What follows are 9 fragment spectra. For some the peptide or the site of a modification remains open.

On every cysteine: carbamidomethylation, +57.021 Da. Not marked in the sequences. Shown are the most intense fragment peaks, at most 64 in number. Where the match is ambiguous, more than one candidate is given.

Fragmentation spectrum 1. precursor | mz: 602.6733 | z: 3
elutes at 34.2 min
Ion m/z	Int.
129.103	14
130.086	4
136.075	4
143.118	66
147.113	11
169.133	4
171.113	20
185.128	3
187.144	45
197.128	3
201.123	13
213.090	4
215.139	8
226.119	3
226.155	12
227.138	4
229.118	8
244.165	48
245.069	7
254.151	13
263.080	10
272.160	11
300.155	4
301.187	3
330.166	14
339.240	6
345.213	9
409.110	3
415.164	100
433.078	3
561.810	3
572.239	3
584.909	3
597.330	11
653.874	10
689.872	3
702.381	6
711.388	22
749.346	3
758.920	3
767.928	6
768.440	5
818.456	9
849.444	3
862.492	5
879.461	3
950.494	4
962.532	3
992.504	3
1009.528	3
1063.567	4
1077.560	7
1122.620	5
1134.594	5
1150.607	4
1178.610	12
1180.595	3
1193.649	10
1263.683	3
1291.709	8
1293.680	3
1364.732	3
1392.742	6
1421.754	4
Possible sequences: {"TGLLDLARGLIEKNVR + a potassium ion in place of a proton (+37.956 Da) (site open)": "40%"}
Assignments: {"a3": 244.165, "y12++": 711.388, "b3-H2O": 254.151, "b3": 272.160, "y10++": 597.330, "y10": 1193.649, "y11++": 653.874, "y12-H2O++": 702.381, "y13++": 767.928, "y9": 1122.620, "y12": 1421.754, "internal DLA": 300.155, "y13-H2O++": 758.920, "y9++": 561.810}

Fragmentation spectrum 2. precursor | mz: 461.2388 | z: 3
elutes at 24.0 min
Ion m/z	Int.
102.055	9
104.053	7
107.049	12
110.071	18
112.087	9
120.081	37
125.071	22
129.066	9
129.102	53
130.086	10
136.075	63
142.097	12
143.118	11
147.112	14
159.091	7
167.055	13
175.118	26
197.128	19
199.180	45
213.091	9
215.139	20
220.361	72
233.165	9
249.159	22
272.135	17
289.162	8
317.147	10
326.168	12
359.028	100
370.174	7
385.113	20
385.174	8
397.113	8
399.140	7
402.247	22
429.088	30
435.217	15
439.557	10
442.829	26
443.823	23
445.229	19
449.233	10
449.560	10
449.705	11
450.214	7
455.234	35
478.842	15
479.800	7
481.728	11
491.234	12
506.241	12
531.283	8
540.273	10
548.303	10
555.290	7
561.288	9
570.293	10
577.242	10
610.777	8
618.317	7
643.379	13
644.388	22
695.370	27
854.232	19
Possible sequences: {"EIKIEISELNR with a calcium ion in place of two protons (+37.947 Da) (unlocalised)": "90%"}
Protein match: Keratin, type II cytoskeletal 2 epidermal (KRT2, P35908)
Assignments: {"parent-H2O+++": 455.234, "y1": 175.118, "y3": 402.247, "a2": 215.139, "y2-NH3": 272.135, "y8++": 506.241, "b8-H2O++": 481.728, "y7++": 449.705, "y9++": 570.293, "b5-H2O++": 317.147, "R-NH3 immonium": 112.087, "a1": 102.055, "y9-H2O++": 561.288, "y2": 289.162, "y4": 531.283, "y5": 618.317}

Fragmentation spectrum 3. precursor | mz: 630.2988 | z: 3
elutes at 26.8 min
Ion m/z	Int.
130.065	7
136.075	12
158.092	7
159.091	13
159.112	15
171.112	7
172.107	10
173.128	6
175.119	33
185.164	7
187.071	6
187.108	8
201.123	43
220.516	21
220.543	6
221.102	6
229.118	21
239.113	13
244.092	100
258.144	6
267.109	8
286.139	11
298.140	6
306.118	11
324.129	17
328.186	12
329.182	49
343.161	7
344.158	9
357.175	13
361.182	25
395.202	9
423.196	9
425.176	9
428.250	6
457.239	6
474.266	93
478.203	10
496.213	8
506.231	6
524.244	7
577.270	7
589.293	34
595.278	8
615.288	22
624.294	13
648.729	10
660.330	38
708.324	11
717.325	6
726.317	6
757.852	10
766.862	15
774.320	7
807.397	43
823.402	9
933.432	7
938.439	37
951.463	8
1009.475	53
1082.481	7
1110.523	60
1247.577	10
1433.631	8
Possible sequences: no peptide assigned

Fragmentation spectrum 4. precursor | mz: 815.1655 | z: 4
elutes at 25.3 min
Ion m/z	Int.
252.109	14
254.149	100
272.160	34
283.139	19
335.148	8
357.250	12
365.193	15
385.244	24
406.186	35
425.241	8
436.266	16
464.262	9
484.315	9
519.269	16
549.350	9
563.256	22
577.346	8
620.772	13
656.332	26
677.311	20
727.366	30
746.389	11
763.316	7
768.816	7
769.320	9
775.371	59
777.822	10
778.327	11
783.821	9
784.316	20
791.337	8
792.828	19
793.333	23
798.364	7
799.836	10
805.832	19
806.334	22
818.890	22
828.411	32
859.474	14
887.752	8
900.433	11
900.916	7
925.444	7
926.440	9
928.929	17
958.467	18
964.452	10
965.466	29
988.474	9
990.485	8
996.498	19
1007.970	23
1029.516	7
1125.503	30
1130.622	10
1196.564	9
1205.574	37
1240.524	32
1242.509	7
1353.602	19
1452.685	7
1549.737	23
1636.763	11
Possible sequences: {"ATVIVLNHPGQISAGYSPVLDCHTAHIACR": "99%"}
Calculated mass: 3256.6234 Da | Bond coverage: 22 of 29 | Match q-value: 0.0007 | Protein match: Elongation factor 1-alpha (TEF1, P02994)
Assignments: {"b3-H2O": 254.149, "y13++": 775.371, "y22++": 1205.574, "y3": 406.186, "b3": 272.160, "y7": 828.411, "y10": 1240.524, "y6": 727.366, "y9": 1125.503, "y8": 965.466, "y5": 656.332, "b4": 385.244, "y18++": 1007.970, "y13": 1549.737, "y9++": 563.256, "y14++": 818.890, "y11++": 677.311, "y11": 1353.602, "internal PGQ": 283.139, "y26+++": 958.467, "y16++": 928.929, "y4": 519.269, "internal LNH": 365.193, "internal NH": 252.109, "y10++": 620.772, "a4": 357.250, "y14": 1636.763, "y17++": 964.452, "b11": 1130.622, "internal VLNH": 464.262, "y22-H2O++": 1196.564, "b5": 484.315, "internal PVLD": 425.241, "y2": 335.148, "y24+++": 887.752, "y25+++": 925.444, "y12": 1452.685}

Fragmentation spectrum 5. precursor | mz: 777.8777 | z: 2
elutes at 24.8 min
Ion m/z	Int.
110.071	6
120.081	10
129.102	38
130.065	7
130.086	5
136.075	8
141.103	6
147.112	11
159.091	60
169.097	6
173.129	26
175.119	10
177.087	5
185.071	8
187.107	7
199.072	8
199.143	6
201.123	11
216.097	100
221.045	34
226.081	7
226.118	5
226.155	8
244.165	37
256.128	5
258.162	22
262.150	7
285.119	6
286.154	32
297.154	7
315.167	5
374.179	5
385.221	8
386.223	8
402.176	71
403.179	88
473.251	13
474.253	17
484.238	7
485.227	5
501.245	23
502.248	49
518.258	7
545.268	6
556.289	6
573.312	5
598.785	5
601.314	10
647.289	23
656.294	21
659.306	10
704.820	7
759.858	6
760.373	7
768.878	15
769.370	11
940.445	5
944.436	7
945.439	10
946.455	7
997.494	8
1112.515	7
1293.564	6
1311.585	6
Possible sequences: {"ENAKDIIAVGFDPK + a calcium ion in place of two protons (+37.947 Da) (site open)": "25%"}
Assignments: {"a2": 216.097, "y1-H2O": 129.102, "y2": 244.165, "b12-H2O++": 647.289, "b12++": 656.294, "parent-H2O++": 768.878, "parent-NH3++": 769.370, "y1": 147.112, "F immonium": 120.081, "y2-H2O": 226.155, "y10": 1112.515, "b2-H2O": 226.081, "b13++": 704.820, "b12-H2O": 1293.564, "y5-H2O": 545.268, "b12": 1311.585, "y1-NH3": 130.086, "b11++": 598.785}

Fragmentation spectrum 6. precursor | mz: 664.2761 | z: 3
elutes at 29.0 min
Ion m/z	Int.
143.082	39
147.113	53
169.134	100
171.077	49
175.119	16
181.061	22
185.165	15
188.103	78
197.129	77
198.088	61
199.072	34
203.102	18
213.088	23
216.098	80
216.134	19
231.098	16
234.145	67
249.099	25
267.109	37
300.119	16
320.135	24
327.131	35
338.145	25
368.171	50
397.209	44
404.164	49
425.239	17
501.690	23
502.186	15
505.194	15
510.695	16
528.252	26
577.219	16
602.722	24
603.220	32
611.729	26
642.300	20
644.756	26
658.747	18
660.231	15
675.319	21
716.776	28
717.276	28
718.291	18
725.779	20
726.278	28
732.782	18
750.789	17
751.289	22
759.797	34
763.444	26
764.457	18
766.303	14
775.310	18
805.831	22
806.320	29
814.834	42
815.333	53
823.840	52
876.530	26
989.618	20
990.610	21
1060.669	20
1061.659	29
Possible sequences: {"NTEPVLDSDGSYFMYSK, carrying a potassium ion in place of a proton (+37.956 Da) at an undetermined site": "90%"}
Assignments: {"internal PV-CO": 169.134, "b2": 216.098, "a2": 188.103, "internal PV": 197.129, "y2": 234.145, "b2-H2O": 198.088, "y1": 147.113, "y14-NH3++": 815.333, "y14++": 823.840, "y3": 397.209, "y14-H2O++": 814.834, "b3-H2O": 327.131, "b2-NH3": 199.072, "y10-NH3++": 603.220, "y12++ M+1": 726.278, "y12-NH3++": 717.276, "y12-H2O++": 716.776, "y10++": 611.729, "y4": 528.252, "y10-H2O++": 602.722, "internal TE-H2O": 213.088, "y5": 675.319, "y12++": 725.779, "y2-H2O": 216.134, "internal TE-CO": 203.102, "internal PVLD": 425.239, "internal TE": 231.098, "y11-H2O++": 660.231}

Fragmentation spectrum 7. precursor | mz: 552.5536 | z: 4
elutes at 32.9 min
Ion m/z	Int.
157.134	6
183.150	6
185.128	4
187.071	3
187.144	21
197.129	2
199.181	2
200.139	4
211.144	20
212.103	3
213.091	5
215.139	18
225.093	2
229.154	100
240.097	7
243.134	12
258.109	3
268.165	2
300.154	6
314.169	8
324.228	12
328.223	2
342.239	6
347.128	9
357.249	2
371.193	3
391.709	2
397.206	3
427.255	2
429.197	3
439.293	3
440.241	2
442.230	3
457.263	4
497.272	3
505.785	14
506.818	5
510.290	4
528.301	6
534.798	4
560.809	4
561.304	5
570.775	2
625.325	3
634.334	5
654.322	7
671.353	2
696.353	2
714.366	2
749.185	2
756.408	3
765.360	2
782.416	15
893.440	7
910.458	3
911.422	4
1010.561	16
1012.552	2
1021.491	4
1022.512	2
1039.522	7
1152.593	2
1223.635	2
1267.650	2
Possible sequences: {"TLLEAIDAIEQPSRPTDKPL": "90%"}
Calculated mass: 2206.1845 Da | Bond coverage: 9 of 19 | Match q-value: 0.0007 | Protein match: Elongation factor 1-alpha (TEF1, P02994)
Assignments: {"y2": 229.154, "a2": 187.144, "y2-H2O": 211.144, "b2": 215.139, "y9": 1010.561, "y9++": 505.785, "internal LE": 243.134, "internal LEA": 314.169, "internal PSRPTD": 654.322, "internal EQ-H2O": 240.097, "internal AID": 300.154, "internal AI-CO": 157.134, "b5": 528.301, "y11++": 634.334, "y10-NH3++": 561.304, "b4": 457.263, "b5-H2O": 510.290, "internal AI": 185.128, "y10-H2O++": 560.809, "b7": 756.408, "internal EAID": 429.197, "internal AIEQ": 442.230, "internal DA": 187.071, "y9-NH3++": 497.272, "y11-H2O++": 625.325, "internal IEQ": 371.193, "internal EQ": 258.109, "b3": 328.223, "y11": 1267.650, "internal LLEA": 427.255, "y3": 357.249, "b2-H2O": 197.129}

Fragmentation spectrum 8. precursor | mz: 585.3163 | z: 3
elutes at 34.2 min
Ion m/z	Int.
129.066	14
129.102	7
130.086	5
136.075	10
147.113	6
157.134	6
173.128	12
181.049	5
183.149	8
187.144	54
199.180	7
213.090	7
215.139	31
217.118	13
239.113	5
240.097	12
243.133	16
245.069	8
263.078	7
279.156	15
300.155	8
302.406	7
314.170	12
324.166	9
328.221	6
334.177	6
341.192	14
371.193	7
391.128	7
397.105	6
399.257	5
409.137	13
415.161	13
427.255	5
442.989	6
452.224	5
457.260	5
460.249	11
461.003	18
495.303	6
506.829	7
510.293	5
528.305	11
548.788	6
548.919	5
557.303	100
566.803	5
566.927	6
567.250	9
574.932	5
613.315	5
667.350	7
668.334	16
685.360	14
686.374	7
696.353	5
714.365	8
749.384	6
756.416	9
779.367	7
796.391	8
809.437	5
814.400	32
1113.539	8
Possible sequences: {"TLLEAIDAIEQPSRPT": "99%"}
Calculated mass: 1752.9258 Da | Bond coverage: 11 of 15 | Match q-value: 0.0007 | Protein match: Elongation factor 1-alpha (TEF1, P02994)
Assignments: {"y5": 557.303, "a2": 187.144, "y7": 814.400, "b2": 215.139, "internal LE": 243.133, "y6-NH3": 668.334, "y5++": 279.156, "y6": 685.360, "internal PSR": 341.192, "y2": 217.118, "internal LEA": 314.170, "y4": 460.249, "b5": 528.305, "b7": 756.416, "internal AID": 300.155, "y10": 1113.539, "y7-H2O": 796.391, "y6-H2O": 667.350, "internal IEQ": 371.193, "b3": 328.221, "y6-H2O++": 334.177, "b8-H2O": 809.437, "b5-H2O": 510.293, "b4": 457.260, "internal LLEA": 427.255}

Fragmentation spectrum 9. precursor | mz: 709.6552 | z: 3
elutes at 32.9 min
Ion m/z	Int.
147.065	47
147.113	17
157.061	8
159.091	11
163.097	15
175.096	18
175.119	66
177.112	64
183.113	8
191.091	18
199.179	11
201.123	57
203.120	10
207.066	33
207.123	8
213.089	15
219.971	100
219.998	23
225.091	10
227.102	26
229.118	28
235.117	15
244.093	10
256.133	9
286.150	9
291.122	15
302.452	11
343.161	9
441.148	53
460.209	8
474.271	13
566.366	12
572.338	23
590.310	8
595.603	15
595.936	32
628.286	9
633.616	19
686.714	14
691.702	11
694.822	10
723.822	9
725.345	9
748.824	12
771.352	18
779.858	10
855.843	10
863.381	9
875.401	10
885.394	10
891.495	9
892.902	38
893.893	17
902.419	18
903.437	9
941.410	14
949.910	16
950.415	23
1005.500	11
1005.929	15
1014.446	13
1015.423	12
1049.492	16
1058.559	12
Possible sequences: {"VENPEIVQMFGGNAEGLER + a calcium ion in place of two protons (+37.947 Da) (site open)": "40%"}
Assignments: {"y1": 175.119, "a2": 201.123, "y16++": 892.902, "y16+++ M+1": 595.936, "b2": 229.118, "y17+++": 633.616, "y10": 1049.492, "y18-NH3++": 1005.929, "y16+++": 595.603, "y17-NH3++": 941.410, "y4": 474.271, "y18++": 1014.446, "y2-H2O": 286.150, "b3": 343.161}

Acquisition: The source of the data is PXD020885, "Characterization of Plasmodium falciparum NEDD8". In terms of species, the sample is from Saccharomyces cerevisiae. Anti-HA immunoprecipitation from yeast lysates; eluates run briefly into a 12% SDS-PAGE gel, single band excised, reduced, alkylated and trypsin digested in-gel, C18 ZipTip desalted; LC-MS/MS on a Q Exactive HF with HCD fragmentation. The sample: strain: BY4741; material: anti-HA immunoprecipitate of cell lysate; genotype: wild type; treatment: anti-HA immunoprecipitation; medium: YPD; extract: in-gel tryptic digest. The protease here was trypsin. Spectra were acquired by HCD fragmentation; the instrument was Q Exactive HF.